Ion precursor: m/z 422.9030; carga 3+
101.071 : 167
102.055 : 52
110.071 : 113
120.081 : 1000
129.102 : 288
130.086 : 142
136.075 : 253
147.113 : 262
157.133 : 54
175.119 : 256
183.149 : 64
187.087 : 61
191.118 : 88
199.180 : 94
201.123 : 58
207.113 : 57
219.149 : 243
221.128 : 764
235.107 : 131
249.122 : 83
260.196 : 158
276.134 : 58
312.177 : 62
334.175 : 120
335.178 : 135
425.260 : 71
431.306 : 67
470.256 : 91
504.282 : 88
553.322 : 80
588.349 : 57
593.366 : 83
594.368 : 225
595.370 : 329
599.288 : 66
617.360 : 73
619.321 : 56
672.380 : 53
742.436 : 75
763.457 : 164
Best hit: VFQEPIQLHR (high, 85%)
Formula: C58H91N17O15 | Calculated mass: 1265.6881 Da | Bonds covered: 5 of 9 | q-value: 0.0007 | From protein: Carbonic anhydrase (CA4, F7ADG4) | Specificity: one end was not made by the enzyme
Fragment annotation:
101.071  Imm-Q
102.055  Imm-E
110.071  Imm-H
120.081  Imm-F
175.119  y1
219.149  a2
312.177  y2
425.260  y3
553.322  y4
763.457  y6

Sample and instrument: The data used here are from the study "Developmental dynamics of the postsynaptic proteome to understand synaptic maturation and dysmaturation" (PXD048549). Organisms in this study: Callithrix jacchus and Mus musculus. Conditions of this sample: health: normal; time: adult; extract: postsynaptic density fraction. Cleaved with trypsin. Spectra were acquired by HCD fragmentation; the instrument was Q Exactive HF-X.